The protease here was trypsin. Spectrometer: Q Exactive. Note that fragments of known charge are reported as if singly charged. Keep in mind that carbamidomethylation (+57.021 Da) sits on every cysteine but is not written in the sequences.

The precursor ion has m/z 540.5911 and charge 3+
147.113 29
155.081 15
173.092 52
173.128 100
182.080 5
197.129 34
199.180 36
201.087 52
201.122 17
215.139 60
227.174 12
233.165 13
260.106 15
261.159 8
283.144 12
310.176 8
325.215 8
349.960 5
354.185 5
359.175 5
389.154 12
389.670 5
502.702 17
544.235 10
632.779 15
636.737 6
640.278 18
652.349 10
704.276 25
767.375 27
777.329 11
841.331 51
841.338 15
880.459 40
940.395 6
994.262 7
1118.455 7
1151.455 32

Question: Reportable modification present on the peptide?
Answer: Yes. To be listed: oxidation on M9.

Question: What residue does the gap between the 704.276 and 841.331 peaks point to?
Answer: Difference 137.055, in line with histidine (H) (residue mass 137.059).

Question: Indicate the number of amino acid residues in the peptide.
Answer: It contains 12 residues.

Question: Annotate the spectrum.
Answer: {"147.113": "y1+", "215.139": "a2+", "310.176": "y2+", "502.702": "y7++", "632.779": "y9++", "640.278": "y5-CH4SO+", "704.276": "y5+", "777.329": "y6-CH4SO+", "841.331": "y6+", "940.395": "y7-CH4SO+", "1151.455": "y8+"}

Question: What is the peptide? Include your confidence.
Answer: EILLFYHSM(ox)CYK
Conf.: 0.99

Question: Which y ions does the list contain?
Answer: y1, y2, y5, y6, y7, y8 and y9.